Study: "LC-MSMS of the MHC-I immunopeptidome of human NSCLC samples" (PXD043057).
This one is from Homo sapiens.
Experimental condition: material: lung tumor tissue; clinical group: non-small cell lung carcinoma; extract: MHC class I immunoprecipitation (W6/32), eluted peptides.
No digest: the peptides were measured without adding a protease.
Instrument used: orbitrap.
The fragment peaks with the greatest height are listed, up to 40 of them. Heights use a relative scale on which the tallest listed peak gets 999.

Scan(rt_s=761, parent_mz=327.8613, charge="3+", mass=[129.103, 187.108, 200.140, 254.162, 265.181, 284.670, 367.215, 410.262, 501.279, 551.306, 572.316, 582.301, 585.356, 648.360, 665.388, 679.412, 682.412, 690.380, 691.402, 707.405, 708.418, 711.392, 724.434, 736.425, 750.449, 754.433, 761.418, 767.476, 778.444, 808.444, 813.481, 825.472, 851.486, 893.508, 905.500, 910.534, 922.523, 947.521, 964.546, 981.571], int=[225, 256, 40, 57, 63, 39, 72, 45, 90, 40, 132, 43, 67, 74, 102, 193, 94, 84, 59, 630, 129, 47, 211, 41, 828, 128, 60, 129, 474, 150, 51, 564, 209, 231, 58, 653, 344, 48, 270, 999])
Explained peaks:
y2+ +PA 187.11
y5+ +SRA 501.28
y6+ +A 572.32
y8+ +PR 825.47
b2+ +RP 254.16
b3+ +R 410.26
b5++ +AS 284.67
b6+ +R 724.43
y7-NH3+ 711.39
y8-NH3+ 808.44
b5-NH3+ 551.31
b6-NH3+ 707.41
b7-NH3+ 778.44
precursor+ 981.57
Best candidate: RPRASRAPA
P(correct): 99%
Calculated monoisotopic mass: 980.5628 Da | Precursor mass error: -0.7 ppm | Share of listed intensity explained: 47% | Bonds covered: 7 of 8 | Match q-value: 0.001 | Organism: Homo sapiens | Order not fixed by the main ion series: P8-A9